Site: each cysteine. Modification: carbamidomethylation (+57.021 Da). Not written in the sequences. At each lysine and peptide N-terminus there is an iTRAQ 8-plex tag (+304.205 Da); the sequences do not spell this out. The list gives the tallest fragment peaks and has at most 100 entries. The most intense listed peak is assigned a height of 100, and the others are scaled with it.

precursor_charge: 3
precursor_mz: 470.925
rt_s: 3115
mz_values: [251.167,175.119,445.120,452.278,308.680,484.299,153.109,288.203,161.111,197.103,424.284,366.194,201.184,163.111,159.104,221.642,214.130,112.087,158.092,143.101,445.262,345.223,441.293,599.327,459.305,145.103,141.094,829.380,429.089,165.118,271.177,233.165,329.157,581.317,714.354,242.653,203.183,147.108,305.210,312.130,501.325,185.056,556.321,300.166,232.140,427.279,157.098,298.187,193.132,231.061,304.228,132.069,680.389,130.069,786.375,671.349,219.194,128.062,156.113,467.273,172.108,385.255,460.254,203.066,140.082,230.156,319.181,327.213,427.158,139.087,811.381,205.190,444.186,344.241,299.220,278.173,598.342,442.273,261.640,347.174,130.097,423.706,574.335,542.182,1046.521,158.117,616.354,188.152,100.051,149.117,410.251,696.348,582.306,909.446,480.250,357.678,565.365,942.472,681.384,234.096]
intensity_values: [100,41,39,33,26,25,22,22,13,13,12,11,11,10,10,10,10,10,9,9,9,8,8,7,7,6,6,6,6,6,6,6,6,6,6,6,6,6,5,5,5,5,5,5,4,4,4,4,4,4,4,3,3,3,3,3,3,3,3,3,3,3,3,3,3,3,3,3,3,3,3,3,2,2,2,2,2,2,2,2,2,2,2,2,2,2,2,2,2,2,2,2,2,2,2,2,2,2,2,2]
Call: FLDDDGRIR
Confidence in the match: 99%
Chemical formula: C54[13C]7H99N18[15N]O19
Cleavages seen: 7 of 8
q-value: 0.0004
Source protein: Cytochrome P450 (Cyp2s1, D4A820)
Stretches of unproven order: G6-R7
Marked peaks: 112.087 R-NH3 immonium, 158.092 y1-NH3, 175.119 y1, 203.066 internal DD-CO, 214.130 internal GR, 231.061 internal DD, 242.653 y4-NH3^2+, 251.167 y4^2+, 271.177 y2-NH3, 288.203 y2, 300.166 y5-NH3^2+, 305.210 whole tag, 308.680 y5^2+, 327.213 internal GRI, 329.157 internal DGR, 357.678 y6-NH3^2+, 366.194 y6^2+, 423.706 y7^2+, 424.284 a1, 427.279 y3-NH3, 444.186 internal DDGR, 452.278 b1, 480.250 y8^2+, 484.299 y4-NH3, 501.325 y4, 565.365 b2, 598.342 y5-H2O, 599.327 y5-NH3, 616.354 y5, 680.389 b3, 681.384 b3 iso1, 714.354 y6-NH3, 829.380 y7-NH3, 942.472 y8-NH3

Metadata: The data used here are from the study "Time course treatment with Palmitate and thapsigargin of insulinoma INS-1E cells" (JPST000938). The origin of the sample is Rattus rattus. Sample details: material: INS-1E insulinoma cells; strain: INS-1E. Cleaved with trypsin. Fragment spectra were generated by HCD and measured on LTQ Orbitrap Velos.